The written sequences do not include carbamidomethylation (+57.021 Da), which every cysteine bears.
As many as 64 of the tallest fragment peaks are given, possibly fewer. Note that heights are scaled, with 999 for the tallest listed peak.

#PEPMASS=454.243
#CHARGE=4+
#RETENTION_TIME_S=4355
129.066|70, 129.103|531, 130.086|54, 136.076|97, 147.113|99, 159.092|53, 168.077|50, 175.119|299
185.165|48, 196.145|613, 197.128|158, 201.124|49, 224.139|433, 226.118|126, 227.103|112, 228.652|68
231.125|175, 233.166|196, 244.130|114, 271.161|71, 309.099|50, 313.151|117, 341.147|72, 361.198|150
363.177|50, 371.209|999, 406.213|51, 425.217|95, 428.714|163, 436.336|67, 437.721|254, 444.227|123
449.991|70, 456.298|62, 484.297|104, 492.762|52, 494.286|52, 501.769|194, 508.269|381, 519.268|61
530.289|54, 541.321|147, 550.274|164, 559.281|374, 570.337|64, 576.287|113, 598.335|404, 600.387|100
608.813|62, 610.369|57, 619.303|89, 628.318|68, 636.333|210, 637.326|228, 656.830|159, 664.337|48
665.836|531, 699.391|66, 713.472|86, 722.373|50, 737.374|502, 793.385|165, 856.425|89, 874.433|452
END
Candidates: unidentified
Precursor neutral mass: 1812.943 Da

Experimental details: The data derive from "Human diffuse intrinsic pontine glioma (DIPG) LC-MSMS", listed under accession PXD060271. Sample source (organism): Homo sapiens. The proteins underwent trypsin digestion. Acquisition details: instrument Q Exactive HF, fragmentation HCD.